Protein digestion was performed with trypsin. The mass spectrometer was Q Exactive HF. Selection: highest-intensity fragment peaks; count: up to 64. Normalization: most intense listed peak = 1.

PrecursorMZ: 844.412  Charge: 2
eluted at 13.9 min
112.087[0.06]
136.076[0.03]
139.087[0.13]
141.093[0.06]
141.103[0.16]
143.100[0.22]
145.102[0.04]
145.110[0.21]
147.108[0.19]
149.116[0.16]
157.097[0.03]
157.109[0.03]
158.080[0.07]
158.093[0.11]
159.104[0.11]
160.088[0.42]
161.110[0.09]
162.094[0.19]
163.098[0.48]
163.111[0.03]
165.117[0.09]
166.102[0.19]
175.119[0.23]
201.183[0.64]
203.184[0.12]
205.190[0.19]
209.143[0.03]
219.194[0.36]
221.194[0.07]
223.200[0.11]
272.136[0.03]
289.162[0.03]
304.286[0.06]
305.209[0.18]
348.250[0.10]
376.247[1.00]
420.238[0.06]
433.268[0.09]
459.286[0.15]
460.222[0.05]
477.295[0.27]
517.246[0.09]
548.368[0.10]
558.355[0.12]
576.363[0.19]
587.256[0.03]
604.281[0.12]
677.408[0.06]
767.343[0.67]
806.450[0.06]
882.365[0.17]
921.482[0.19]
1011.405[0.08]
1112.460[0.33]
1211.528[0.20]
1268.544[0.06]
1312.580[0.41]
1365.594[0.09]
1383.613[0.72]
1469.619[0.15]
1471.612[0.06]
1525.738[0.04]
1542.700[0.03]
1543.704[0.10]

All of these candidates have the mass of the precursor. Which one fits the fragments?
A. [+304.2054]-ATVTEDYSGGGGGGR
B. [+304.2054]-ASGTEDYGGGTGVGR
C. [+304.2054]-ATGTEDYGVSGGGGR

A, which is [+304.2054]-ATVTEDYSGGGGGGR. b and y ions with a match: 17 for A, 3 for B and 6 for C.

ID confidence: 99%
Marked peaks:
376.247 b1
767.343 y9
1312.580 y14
1112.460 y12
477.295 b2
175.119 y1
1211.528 y13
921.482 b6
576.363 b3
305.209 cleaved tag
882.365 y10
459.286 b2-H2O
604.281 y8
558.355 b3-H2O
158.093 y1-NH3
548.368 a3
348.250 a1
517.246 y7
1011.405 y11
112.087 immonium R-NH3
677.408 b4
806.450 b5
460.222 y6
136.076 immonium Y
289.162 y3
587.256 y8-NH3
157.109 y1-H2O
272.136 y3-NH3